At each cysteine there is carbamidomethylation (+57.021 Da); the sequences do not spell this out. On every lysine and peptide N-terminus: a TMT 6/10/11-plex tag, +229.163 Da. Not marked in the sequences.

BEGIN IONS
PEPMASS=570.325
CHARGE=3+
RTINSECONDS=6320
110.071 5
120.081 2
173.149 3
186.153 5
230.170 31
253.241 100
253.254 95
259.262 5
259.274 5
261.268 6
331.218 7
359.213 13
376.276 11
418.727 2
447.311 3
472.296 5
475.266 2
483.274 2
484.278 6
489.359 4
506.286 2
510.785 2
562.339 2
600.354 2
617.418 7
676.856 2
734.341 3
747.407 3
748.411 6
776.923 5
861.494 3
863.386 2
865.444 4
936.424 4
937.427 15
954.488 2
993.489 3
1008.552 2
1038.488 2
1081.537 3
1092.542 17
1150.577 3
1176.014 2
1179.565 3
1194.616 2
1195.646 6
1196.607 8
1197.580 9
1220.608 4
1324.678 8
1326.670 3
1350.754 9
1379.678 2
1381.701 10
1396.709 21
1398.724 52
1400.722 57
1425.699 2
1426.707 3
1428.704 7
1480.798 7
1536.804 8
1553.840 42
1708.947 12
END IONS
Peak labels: [(230.170, "tag ion"), (331.218, "a1"), (359.213, "b1"), (376.276, "y1"), (472.296, "b2"), (489.359, "y2"), (600.354, "b3"), (617.418, "y3"), (1092.542, "b7"), (1220.608, "b8"), (1350.754, "y9")]
Possible sequences:
* EIQQNLDQIK and a sodium ion in place of a proton (+21.982 Da), position not fixed by the fragments, 40%
* anything else, 60%

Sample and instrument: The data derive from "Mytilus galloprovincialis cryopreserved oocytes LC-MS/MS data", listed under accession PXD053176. The material is from Mytilus galloprovincialis. Sample conditions: material: oocytes; multiplexed conditions: seawater control, DMSO 1.5 M, ethylene glycol 1.5 M, each cryoprotectant with flash freezing or monitored slow freezing; fraction: 4. The protease here was trypsin. Recorded on LTQ Orbitrap Elite.